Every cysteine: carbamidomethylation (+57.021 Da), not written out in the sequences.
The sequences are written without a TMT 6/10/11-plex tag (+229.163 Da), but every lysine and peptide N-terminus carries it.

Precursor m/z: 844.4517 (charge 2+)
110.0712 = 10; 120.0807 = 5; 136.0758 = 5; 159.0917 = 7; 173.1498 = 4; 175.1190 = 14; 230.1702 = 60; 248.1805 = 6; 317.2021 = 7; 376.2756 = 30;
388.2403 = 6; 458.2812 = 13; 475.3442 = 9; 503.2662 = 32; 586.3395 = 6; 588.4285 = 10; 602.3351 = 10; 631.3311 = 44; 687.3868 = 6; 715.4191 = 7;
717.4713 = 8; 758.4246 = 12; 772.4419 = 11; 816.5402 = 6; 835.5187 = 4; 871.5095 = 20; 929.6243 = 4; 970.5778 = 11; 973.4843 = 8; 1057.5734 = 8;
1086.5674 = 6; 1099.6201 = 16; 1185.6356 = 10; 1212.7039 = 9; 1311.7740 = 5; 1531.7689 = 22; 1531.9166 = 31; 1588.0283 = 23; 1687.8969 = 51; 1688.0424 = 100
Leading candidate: SADVLGVADGVGGWR
Match probability: 99%
PTMs: only the fixed ones; Calculated mass: 1686.8892 Da; Precursor mass error: -0.2 ppm; Bonds covered: 9 of 14; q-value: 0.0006; Protein: Protein phosphatase PTC7 homolog (PPTC7, Q8NI37); Protein positions: 70-84; Observed mass: 1686.889 Da
Fragment ions: 159.0917 is Imm-W | 175.1190 is y1 | 230.1702 is tag ion | 317.2021 is b1 | 388.2403 is b2 | 503.2662 is b3 | 602.3351 is b4 | 631.3311 is y6 | 715.4191 is b5 | 772.4419 is b6 | 871.5095 is b7 | 973.4843 is y10 | 1057.5734 is b9 | 1086.5674 is y11 | 1185.6356 is y12 | 1687.8969 is prec

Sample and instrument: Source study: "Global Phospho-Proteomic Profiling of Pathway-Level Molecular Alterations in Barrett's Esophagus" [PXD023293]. Sample organism: Homo sapiens. Recorded for this sample: material: esophageal biopsy; multiplexed: Barrett's esophagus, paired adjacent normal and non-Barrett's control biopsies. Proteins were digested with trypsin. The mass spectrometer was Q Exactive HF-X. The peak lists were processed by MaxQuant, which moves fragments of known charge to their 1+ m/z.